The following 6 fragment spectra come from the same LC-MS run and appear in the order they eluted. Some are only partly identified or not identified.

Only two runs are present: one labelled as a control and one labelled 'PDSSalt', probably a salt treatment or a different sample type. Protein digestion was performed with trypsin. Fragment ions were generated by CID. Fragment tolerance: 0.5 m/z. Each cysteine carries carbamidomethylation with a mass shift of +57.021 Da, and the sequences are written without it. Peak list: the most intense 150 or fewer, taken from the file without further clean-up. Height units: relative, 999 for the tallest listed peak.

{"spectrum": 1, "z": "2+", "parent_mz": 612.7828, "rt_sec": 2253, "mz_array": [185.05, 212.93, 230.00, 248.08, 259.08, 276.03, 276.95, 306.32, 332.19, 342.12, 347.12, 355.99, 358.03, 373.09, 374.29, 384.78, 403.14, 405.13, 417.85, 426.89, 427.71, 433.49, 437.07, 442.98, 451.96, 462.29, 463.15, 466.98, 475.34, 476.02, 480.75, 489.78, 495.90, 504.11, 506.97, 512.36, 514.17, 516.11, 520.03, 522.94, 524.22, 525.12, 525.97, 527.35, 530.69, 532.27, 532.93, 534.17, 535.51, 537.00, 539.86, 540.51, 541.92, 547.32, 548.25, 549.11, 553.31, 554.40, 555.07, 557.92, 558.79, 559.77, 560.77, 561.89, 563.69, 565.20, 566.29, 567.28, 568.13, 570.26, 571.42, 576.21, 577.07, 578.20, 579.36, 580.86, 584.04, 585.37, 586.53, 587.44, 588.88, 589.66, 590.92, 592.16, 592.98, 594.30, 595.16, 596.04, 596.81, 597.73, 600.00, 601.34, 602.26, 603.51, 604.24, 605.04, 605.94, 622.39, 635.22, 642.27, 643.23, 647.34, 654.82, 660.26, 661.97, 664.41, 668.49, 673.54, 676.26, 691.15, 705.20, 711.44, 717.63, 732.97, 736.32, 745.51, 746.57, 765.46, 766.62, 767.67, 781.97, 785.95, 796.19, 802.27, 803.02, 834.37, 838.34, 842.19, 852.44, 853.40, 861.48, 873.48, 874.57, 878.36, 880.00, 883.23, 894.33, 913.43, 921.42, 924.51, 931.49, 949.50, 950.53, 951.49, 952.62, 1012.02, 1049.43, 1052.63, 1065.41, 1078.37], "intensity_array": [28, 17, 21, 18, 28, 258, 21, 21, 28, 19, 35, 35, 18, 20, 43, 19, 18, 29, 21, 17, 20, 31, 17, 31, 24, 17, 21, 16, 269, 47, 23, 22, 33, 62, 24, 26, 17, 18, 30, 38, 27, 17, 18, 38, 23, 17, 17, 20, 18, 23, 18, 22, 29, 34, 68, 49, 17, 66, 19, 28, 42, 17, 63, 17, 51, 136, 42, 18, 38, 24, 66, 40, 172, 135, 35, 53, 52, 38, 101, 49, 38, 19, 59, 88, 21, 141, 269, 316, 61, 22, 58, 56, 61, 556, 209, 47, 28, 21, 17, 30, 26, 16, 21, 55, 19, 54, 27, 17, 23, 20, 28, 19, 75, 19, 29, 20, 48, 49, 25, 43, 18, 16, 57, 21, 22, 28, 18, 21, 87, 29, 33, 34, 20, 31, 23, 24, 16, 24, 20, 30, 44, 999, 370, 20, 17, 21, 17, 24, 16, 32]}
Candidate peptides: {"CDPSTVSMSIK": "95%"}
Molecular formula: C49H85N13O19S2; Observed mass: 1223.551 Da
Peak annotations: 949.50 (y9), 603.51 (p-H2O^2+), 950.53 (y9 isotope), 475.34 (y9^2+), 276.03 (b2), 565.20 (y5), 852.44 (y8), 548.25 (y5-NH3), 660.26 (b6), 664.41 (y6), 765.46 (y7), 931.49 (y9-H2O), 566.29 (y5 isotope), 347.12 (y3), 1078.37 (b10), 878.36 (b8), 642.27 (b6-H2O), 853.40 (y8 isotope), 834.37 (y8-H2O), 766.62 (y7 isotope)

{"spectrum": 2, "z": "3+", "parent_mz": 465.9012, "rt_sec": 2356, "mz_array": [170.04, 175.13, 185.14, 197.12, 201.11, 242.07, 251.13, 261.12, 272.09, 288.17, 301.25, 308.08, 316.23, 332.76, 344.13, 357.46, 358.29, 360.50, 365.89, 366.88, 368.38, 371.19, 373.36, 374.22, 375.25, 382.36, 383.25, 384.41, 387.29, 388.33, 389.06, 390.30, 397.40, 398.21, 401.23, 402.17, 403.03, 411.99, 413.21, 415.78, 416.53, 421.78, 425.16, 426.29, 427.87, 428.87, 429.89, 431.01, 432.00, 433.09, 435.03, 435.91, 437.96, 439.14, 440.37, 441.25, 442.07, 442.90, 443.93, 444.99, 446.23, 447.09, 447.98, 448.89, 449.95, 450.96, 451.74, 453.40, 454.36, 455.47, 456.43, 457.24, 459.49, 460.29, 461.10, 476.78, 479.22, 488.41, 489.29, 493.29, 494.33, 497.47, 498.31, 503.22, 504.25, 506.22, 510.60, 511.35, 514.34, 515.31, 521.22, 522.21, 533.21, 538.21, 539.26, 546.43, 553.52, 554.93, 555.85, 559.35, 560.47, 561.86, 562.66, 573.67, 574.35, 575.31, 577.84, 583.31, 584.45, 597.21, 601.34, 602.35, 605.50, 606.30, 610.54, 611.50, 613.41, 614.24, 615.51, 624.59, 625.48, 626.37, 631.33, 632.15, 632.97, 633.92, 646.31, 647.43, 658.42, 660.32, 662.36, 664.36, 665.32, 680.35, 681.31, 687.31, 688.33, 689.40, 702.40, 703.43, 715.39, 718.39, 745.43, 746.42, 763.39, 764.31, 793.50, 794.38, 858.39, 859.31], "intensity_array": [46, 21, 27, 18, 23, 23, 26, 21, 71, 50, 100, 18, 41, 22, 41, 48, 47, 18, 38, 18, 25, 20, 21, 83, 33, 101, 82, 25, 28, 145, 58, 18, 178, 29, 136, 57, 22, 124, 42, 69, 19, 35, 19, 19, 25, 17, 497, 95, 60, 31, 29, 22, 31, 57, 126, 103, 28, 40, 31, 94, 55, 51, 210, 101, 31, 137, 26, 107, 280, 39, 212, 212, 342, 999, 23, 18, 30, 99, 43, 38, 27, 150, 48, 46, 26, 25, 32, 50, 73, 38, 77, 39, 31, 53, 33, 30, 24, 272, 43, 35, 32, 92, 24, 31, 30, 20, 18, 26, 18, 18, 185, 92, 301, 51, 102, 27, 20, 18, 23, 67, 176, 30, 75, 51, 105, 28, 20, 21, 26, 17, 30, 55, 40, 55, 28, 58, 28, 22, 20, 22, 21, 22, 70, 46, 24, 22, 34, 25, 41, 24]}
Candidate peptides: {"WTIHPEEENLK": "90%"}
Molecular formula: C63H94N16O20; Observed mass: 1394.682 Da
Peak annotations: 460.29 (p-H2O^3+), 429.89 (y7^2+), 605.50 (y10^2+), 554.93 (y9^2+), 625.48 (b10^2+), 401.23 (b3), 374.22 (y3), 538.21 (b4), 288.17 (b2), 858.39 (y7), 859.31 (y7 isotope)

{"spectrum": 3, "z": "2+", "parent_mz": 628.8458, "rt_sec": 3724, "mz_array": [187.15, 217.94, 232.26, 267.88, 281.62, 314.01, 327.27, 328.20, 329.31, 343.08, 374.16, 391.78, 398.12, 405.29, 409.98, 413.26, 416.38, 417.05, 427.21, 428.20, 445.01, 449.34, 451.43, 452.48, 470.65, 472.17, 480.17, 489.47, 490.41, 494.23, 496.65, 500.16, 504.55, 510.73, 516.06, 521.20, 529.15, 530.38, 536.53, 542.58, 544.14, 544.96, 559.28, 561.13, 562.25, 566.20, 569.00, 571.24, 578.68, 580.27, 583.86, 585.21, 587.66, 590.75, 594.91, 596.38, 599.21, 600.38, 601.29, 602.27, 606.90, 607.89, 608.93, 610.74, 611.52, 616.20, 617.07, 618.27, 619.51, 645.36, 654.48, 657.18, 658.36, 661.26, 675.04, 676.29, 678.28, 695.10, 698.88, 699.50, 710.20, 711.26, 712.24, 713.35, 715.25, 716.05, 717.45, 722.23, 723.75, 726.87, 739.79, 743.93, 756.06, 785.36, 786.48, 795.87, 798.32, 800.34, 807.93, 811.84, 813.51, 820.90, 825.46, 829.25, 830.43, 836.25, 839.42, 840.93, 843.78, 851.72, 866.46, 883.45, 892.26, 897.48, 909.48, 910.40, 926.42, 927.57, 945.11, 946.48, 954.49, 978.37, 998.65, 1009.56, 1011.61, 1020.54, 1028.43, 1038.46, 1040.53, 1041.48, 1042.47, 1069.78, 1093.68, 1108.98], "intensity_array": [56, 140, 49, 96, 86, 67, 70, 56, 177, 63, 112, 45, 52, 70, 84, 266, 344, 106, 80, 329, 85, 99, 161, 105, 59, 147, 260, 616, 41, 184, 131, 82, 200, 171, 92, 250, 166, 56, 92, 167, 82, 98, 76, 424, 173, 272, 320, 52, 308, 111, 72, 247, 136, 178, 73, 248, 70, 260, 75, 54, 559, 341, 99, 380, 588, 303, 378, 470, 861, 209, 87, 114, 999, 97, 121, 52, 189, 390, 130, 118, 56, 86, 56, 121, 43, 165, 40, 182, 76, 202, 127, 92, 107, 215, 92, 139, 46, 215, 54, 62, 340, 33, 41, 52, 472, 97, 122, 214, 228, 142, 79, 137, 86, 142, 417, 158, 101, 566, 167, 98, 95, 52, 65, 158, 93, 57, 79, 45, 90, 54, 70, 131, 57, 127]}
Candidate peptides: unidentified
Observed mass: 1255.677 Da

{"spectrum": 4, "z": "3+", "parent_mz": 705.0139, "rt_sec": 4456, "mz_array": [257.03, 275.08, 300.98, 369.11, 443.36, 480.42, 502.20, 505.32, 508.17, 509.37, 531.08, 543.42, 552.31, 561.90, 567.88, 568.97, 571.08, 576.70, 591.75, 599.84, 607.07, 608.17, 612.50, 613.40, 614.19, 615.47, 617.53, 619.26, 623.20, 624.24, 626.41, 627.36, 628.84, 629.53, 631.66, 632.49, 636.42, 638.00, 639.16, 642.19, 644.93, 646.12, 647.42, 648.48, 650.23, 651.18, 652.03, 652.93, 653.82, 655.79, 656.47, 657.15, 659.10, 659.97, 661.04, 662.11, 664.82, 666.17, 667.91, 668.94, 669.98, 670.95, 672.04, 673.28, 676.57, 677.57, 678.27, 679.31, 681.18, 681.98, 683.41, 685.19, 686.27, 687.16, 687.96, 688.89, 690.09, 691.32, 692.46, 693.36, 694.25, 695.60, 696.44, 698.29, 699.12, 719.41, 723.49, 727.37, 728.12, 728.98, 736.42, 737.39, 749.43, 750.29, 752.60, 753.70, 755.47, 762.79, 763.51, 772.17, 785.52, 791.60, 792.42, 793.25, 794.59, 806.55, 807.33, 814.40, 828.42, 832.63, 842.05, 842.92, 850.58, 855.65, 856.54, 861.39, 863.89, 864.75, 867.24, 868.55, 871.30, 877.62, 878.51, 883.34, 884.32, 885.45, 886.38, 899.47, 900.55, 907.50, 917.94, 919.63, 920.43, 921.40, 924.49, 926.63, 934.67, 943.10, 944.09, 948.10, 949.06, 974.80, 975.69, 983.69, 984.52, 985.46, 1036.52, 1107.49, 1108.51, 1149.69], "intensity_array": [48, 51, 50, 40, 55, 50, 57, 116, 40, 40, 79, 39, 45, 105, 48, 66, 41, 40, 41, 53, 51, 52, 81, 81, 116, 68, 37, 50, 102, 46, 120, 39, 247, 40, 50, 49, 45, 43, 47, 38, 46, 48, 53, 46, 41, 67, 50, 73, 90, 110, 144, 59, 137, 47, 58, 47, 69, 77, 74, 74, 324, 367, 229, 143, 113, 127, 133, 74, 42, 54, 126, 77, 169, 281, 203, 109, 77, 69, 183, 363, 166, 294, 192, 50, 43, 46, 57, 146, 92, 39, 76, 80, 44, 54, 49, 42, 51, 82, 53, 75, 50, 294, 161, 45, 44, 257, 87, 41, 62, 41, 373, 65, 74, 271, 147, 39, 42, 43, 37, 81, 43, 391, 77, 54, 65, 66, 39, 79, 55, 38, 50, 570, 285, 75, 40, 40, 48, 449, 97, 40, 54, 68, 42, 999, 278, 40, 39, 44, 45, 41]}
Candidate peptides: {"DLMAASWSELPHSLVEEAK": "90%"}
Molecular formula: C93H145N23O31S; Observed mass: 2112.020 Da
Peak annotations: 983.69 (b18^2+), 943.10 (y17^2+), 877.62 (y16^2+), 842.05 (y15^2+), 669.98 (y12^2+ or b12^2+), 806.55 (y14^2+), 626.41 (y11^2+), 505.32 (y9^2+), 561.90 (y10^2+ or y15^3+), 762.79 (y13^2+), 502.20 (b5)

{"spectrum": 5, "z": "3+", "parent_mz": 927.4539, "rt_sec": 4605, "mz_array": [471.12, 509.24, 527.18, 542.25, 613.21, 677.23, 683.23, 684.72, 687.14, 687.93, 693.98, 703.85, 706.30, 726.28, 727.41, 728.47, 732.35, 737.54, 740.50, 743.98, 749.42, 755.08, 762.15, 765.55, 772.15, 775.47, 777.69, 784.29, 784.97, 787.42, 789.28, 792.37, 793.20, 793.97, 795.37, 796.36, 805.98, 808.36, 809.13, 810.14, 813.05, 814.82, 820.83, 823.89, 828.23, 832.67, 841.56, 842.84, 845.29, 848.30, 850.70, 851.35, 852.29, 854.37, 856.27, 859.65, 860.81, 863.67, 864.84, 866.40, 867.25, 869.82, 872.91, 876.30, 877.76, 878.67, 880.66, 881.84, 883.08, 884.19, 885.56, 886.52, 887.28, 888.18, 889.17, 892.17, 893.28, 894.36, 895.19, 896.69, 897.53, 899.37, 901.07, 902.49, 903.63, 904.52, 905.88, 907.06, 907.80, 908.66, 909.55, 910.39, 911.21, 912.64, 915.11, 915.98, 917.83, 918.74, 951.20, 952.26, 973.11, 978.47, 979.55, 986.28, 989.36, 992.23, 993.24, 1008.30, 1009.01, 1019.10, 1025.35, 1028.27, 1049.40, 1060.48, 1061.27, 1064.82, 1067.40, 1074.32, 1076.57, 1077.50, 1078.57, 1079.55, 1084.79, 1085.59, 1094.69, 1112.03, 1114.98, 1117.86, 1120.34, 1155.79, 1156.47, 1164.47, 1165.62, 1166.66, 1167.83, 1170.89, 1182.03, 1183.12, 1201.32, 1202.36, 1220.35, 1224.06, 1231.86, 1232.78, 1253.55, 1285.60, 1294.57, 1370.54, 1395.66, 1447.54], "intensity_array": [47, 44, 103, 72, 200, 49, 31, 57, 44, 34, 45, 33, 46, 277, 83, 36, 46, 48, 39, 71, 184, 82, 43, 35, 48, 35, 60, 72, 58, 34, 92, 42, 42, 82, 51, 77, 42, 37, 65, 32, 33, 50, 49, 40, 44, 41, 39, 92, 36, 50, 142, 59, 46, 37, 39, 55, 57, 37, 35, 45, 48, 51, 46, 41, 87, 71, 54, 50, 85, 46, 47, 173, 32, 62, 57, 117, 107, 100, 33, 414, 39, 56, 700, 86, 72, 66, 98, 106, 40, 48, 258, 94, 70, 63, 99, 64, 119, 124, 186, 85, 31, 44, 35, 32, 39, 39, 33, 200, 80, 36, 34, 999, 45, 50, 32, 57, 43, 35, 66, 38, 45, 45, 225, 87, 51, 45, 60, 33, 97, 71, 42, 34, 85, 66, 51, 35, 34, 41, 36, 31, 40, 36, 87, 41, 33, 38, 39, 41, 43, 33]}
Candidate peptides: {"[Acetyl]-AEVEAALPVAATETPEVAAEGDAGAAEAK": "90%"}
Molecular formula: C118H190N30O47; Observed mass: 2779.340 Da
Peak annotations: 1028.27 (y22^2+), 896.69 (b18^2+), 726.28 (b7), 1084.79 (y23^2+), 613.21 (b6), 1120.34 (y24^2+), 789.28 (y9), 1165.62 (b12), 727.41 (b7 isotope), 542.25 (b5), 1166.66 (b12 isotope), 1060.48 (y12), 732.35 (y8), 1395.66 (b14), 989.36 (y11), 1294.57 (b13)

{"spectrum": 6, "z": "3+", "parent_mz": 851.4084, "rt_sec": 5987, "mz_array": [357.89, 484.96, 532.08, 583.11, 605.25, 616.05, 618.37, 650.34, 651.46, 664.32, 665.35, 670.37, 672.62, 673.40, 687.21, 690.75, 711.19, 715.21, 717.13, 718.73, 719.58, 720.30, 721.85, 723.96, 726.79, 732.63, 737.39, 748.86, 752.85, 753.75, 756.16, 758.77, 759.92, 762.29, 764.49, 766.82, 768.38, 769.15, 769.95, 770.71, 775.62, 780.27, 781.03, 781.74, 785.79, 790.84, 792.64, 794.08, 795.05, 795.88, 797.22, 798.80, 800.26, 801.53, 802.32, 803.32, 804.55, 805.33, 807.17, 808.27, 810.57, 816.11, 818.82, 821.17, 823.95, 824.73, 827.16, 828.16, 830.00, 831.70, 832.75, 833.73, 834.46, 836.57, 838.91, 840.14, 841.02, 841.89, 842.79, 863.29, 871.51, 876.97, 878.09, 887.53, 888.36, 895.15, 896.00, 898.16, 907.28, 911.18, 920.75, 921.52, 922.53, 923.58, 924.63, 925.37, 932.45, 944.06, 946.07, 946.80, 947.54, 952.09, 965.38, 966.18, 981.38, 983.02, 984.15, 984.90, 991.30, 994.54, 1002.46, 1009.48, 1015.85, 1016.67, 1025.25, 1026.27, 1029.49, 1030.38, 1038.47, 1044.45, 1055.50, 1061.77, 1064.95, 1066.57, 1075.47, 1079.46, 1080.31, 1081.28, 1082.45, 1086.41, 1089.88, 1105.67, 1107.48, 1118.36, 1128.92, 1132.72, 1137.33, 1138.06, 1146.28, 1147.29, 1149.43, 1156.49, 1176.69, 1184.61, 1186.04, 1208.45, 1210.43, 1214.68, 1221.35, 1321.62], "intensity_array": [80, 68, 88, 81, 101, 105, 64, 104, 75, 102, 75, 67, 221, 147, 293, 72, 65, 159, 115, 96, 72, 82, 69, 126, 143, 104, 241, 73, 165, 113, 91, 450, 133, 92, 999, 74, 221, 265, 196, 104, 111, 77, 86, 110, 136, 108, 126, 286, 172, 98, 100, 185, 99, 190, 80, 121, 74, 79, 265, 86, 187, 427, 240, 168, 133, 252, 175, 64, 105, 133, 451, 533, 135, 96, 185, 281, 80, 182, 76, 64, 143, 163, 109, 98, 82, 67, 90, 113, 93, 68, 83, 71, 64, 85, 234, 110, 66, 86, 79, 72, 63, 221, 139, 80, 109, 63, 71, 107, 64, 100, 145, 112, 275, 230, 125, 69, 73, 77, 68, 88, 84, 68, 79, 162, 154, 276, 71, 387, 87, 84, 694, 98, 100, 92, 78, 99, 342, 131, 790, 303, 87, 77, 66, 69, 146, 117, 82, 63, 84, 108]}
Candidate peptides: {"DFSDVKPAEELLENPAFQFLQD": "90%"}
Molecular formula: C116H170N26O39; Observed mass: 2551.203 Da
Peak annotations: 1146.28 (b20^2+), 1089.88 (b19^2+), 1079.46 (y9), 737.39 (b13^2+), 952.09 (b17^2+), 965.38 (y8), 1208.45 (y10), 1321.62 (y11), 650.34 (y5), 797.22 (y6), 1118.36 (b10), 966.18 (y8 isotope), 1080.31 (y9 isotope), 947.54 (y8-H2O)